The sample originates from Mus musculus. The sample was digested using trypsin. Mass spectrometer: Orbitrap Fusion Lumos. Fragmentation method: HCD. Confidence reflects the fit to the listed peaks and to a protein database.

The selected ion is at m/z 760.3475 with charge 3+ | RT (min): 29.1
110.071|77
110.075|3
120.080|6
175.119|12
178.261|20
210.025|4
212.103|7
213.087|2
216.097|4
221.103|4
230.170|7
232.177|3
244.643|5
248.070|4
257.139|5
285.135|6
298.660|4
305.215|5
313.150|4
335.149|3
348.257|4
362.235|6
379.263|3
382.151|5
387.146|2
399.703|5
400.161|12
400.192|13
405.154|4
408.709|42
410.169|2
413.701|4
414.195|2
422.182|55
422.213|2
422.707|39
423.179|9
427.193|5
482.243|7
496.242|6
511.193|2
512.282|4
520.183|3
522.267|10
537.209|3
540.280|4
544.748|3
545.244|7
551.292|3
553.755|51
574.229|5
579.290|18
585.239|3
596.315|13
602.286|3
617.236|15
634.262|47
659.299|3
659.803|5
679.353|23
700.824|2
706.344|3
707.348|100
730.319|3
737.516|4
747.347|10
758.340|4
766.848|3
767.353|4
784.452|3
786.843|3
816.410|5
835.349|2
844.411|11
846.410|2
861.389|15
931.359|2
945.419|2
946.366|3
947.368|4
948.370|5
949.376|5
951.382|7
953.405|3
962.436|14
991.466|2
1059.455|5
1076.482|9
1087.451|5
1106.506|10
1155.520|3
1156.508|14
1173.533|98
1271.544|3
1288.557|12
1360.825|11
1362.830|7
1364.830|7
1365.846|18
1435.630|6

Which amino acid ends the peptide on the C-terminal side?
Arginine, symbol R.

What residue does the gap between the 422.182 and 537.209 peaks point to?
It works out to 115.027, which fits aspartate (D) (residue mass 115.027).

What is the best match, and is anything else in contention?
[TMTpro]-GC[Carbamidomethyl]GQHFDPNTNLPDSC[Carbamidomethyl]R [very strong, 99%]

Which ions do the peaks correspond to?
110.071 imm. H, 120.080 imm. F, 175.119 y1, 212.103 int(PN), 213.087 int(DP), 216.097 int(NT), 248.070 int(SC[Carbamidomethyl]), 257.139 int(HF-CO), 285.135 int(HF), 305.215 cleaved tag, 313.150 int(PNT), 335.149 y2, 362.235 b1, 400.161 int(HFD), 405.154 y3-NH3, 413.701 b5-H2O++, 414.195 b5-NH3++, 422.182 y3, 422.707 b5++, 427.193 int(PNTN), 496.242 b6++, 520.183 y4-NH3, 522.267 b2, 537.209 y4, 540.280 int(PNTNL), 544.748 b7-H2O++, 545.244 b7-NH3++, 551.292 a3, 553.755 b7++, 579.290 b3, 602.286 b8++, 617.236 y5-NH3, 634.262 y5, 659.299 b9++, 679.353 a4, 700.824 b10-H2O++, 707.348 b4, 730.319 y6-NH3, 747.347 y6, 758.340 b11-NH3++, 766.848 b11++, 767.353 b11++ isotope, 786.843 y13++, 816.410 a5, 844.411 b5, 861.389 y7, 962.436 y8, 991.466 b6, 1059.455 y9-NH3, 1076.482 y9, 1106.506 b7, 1155.520 y10-H2O, 1156.508 y10-NH3, 1173.533 y10, 1271.544 y11-NH3, 1288.557 y11, 1435.630 y12

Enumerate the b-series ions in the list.
b1, b2, b3, b4, b5, b6, b7, b8, b9 and b11.

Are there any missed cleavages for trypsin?
There are none.

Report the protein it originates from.
Integrin beta-1-binding protein 2 (Itgb1bp2, Q9R000), residues 9 to 25.

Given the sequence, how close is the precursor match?
We calculate m/z 760.3466, so the error is +1.2 ppm.